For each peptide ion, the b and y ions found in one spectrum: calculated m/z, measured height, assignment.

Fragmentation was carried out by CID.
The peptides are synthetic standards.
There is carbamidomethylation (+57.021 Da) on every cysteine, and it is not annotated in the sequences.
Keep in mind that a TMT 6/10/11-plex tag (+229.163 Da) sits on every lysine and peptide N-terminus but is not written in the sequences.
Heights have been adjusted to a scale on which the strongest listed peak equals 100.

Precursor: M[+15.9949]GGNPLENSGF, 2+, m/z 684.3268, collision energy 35
- 310.14(11%) "y3"
- 377.21(14%) "b1"
- 424.18(30%) "y4"
- 434.23(3%) "b2"
- 491.25(5%) "b3"
- 553.23(35%) "y5"
- 605.29(54%) "b4"
- 666.31(100%) "y6"
- 702.34(5%) "b5"
- 763.36(41%) "y7"
- 815.43(43%) "b6"
- 877.41(5%) "y8"
- 934.43(5%) "y9"
- 944.47(86%) "b7"
- 991.45(8%) "y10"
- 1058.51(27%) "b8"
- 1145.55(5%) "b9"
- 1202.57(5%) "b10"

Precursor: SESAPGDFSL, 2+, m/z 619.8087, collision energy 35
- 219.13(8%) "y2"
- 366.20(5%) "y3"
- 446.24(2%) "b2"
- 481.23(1%) "y4"
- 533.28(6%) "b3"
- 604.31(100%) "b4"
- 635.30(91%) "y6"
- 706.34(4%) "y7"
- 758.39(2%) "b6"
- 793.37(1%) "y8"
- 873.42(13%) "b7"
- 1020.48(20%) "b8"

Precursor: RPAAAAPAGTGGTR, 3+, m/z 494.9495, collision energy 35
- 175.12(9%) "y1"
- 193.64(2%) "b1^2"
- 242.17(1%) "b2^2"
- 246.13(14%) "y5^2"
- 274.64(1%) "y6^2"
- 276.17(3%) "y2"
- 277.68(2%) "b3^2"
- 313.20(8%) "b4^2"
- 333.19(3%) "y3"
- 348.72(24%) "b5^2"
- 358.69(46%) "y8^2"
- 384.24(63%) "b6^2"
- 386.27(9%) "b1"
- 390.21(11%) "y4"
- 394.21(19%) "y9^2"
- 429.73(6%) "y10^2"
- 432.77(21%) "b7^2"
- 465.24(17%) "y11^2"
- 468.28(100%) "b8^2"
- 483.32(78%) "b2"
- 491.26(2%) "y5"
- 500.76(1%) "y12^2"
- 547.32(17%) "b10^2"
- 548.28(45%) "y6"
- 549.29(18%) "y13^2"
- 554.36(5%) "b3"
- 575.83(21%) "b11^2"
- 604.34(21%) "b12^2"
- 619.32(29%) "y7"
- 625.40(3%) "b4"
- 654.86(16%) "b13^2"
- 696.44(12%) "b5"
- 716.37(60%) "y8"
- 767.47(32%) "b6"
- 787.41(7%) "y9"
- 858.44(2%) "y10"
- 929.48(2%) "y11"
- 1097.57(1%) "y13"